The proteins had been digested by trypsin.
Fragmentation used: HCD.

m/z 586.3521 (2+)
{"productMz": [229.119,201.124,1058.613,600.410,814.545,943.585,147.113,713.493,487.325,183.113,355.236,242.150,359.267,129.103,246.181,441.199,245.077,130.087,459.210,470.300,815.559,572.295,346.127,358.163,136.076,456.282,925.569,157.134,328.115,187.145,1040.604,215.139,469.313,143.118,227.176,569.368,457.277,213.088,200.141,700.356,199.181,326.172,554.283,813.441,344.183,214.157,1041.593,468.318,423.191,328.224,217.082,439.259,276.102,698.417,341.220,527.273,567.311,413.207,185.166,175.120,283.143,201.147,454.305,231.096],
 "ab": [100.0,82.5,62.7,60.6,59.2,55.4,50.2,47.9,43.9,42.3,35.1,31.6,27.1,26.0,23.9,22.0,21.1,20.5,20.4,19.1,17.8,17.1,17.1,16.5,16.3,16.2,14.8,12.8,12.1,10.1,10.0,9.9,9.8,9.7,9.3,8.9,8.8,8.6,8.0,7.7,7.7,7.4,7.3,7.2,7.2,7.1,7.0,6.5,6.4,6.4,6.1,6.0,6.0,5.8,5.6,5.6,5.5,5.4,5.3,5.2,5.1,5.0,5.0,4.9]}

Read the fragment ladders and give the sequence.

The precursor sits at m/z 586.3521 with charge 2+, so the neutral mass is 1170.690 Da.

y ions, from the C-terminus, starting at water plus a proton (19.018):
y1 147.113: +128.095 = K
y2 246.181: +99.068 = V
y3 359.267: +113.086 = L/I
y4 487.325: +128.058 = Q
y5 600.410: +113.085 = L/I
y6 713.493: +113.083 = L/I
y7 814.545: +101.052 = T
y8 943.585: +129.040 = E
y9 1058.613: +115.028 = D
Final y -> MH+: 113.08 = L/I

Here is the b series, read from the N-terminus and starting from a proton (1.007):
b2 229.119: +228.112 = a gap consistent with D + L/I, or E + V, or M + P
b3 358.163: +129.044 = E
b4 459.210: +101.047 = T
b5 572.295: +113.085 = L/I
b7 813.441: +241.146 = a gap consistent with L/I + Q
MH+ minus water minus the last b ion: 340.25 = a stretch of undetermined residues

LDETLIQIVK matches; calculated mass 1170.686 Da. The mass differences alone cannot distinguish L from I.

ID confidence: confident
Marked peaks: 147.113 = y(1), 246.181 = y(2), 359.267 = y(3), 487.325 = y(4), 600.410 = y(5), 713.493 = y(6), 814.545 = y(7), 943.585 = y(8), 1058.613 = y(9), 229.119 = b(2), 358.163 = b(3), 459.210 = b(4), 572.295 = b(5), 813.441 = b(7), 129.103 = y(1)-H2O, 130.087 = y(1)-NH3, 469.313 = y(4)-H2O, 470.300 = y(4)-NH3, 925.569 = y(8)-H2O, 1040.604 = y(9)-H2O, 1041.593 = y(9)-NH3, 441.199 = b(4)-H2O, 554.283 = b(5)-H2O, 201.124 = a(2), 187.145 = internal TL-CO, 199.181 = internal LI-CO, 213.088 = internal ET-H2O, 214.157 = internal IQ-CO, 215.139 = internal TL, 217.082 = internal DE-CO, 227.176 = internal LI, 231.096 = internal ET, 242.150 = internal IQ, 245.077 = internal DE, 326.172 = internal ETL-H2O, 328.115 = internal DET-H2O, 328.224 = internal TLI, 341.220 = internal QIV, 344.183 = internal ETL, 346.127 = internal DET, 355.236 = internal LIQ, 454.305 = internal IQIV, 456.282 = internal TLIQ, 468.318 = internal LIQI